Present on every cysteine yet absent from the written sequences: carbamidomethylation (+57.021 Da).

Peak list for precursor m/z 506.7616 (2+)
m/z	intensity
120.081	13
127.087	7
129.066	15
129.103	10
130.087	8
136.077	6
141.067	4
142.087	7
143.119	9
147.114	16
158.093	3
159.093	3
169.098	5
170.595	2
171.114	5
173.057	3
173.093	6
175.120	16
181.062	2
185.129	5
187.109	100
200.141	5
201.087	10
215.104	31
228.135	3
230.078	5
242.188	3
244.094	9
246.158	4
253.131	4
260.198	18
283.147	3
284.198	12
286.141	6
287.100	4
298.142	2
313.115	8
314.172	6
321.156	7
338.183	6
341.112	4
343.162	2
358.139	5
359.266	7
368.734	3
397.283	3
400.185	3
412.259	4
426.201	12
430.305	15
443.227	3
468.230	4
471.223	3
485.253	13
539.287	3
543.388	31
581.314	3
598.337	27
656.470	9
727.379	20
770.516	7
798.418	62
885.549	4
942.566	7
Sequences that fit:
  DVAELFYR, 99%
Elemental formula: C47H69N11O14
Precursor error: +6.0 ppm
Explained intensity: 54%
Bond coverage: 6 of 7
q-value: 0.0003
Observed mass: 1011.509 Da
Order not shown by the fragments: D1-V2
Marked peaks: 120.08 [immonium F], 136.08 [immonium Y], 143.12 [internal-VA-CO], 158.09 [y1-NH3], 171.11 [internal-VA], 173.09 [internal-AE-CO], 175.12 [y1], 187.11 [a2], 201.09 [internal-AE], 215.10 [b2], 286.14 [b3], 314.17 [internal-AEL], 321.16 [y2-NH3], 338.18 [y2], 468.23 [y3-NH3], 485.25 [y3], 581.31 [y4-NH3], 598.34 [y4], 727.38 [y5], 798.42 [y6]
Likely also present: AGDNILAVLK, charge 2, m/z 507.31; its peaks: 129.07 [b2], 147.11 [y1], 244.09 [b3], 260.20 [y2], 358.14 [b4], 359.27 [y3], 430.31 [y4], 471.22 [b5], 543.39 [y5], 656.47 [y6], 770.52 [y7], 885.55 [y8], 942.57 [y9]

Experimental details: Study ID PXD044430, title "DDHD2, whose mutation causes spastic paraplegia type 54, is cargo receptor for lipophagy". The sample comes from Homo sapiens. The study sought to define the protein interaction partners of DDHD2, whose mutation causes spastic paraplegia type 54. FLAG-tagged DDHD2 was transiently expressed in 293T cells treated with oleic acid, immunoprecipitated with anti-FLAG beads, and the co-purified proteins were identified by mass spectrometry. Conditions of this sample: strain: 293T; material: cell lysate; genotype: FLAG-DDHD2 overexpression; treatment: oleic acid; extract: anti-FLAG immunoprecipitation. Cleaved with trypsin. Instrument: Orbitrap Fusion Lumos; fragmentation: HCD.